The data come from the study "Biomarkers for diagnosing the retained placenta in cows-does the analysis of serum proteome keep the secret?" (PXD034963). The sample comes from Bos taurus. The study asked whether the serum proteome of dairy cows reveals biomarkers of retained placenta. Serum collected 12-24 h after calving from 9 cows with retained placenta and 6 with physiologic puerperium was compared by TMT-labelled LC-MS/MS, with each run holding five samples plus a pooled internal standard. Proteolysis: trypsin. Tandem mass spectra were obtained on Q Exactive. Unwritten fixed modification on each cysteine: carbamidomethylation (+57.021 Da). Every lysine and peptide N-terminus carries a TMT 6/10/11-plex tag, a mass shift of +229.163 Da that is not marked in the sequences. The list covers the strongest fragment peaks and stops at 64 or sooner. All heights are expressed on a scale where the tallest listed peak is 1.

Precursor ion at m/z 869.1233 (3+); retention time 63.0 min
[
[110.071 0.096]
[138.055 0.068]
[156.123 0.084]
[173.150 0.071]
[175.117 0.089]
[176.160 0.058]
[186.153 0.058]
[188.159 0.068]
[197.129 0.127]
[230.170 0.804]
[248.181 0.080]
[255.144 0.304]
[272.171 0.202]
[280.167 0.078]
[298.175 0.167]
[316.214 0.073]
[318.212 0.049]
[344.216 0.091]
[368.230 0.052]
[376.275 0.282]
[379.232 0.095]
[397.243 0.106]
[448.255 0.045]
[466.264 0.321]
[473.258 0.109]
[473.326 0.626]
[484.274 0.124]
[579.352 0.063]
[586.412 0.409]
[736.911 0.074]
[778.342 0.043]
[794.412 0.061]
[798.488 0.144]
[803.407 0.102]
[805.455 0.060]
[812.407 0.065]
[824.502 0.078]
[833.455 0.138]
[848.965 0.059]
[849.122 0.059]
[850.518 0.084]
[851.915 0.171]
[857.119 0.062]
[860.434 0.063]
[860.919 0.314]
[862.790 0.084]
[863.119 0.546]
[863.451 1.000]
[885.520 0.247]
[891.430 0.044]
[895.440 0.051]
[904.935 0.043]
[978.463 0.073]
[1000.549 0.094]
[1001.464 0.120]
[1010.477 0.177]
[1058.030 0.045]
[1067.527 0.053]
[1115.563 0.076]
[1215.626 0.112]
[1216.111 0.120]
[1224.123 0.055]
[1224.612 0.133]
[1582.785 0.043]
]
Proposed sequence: no reliable match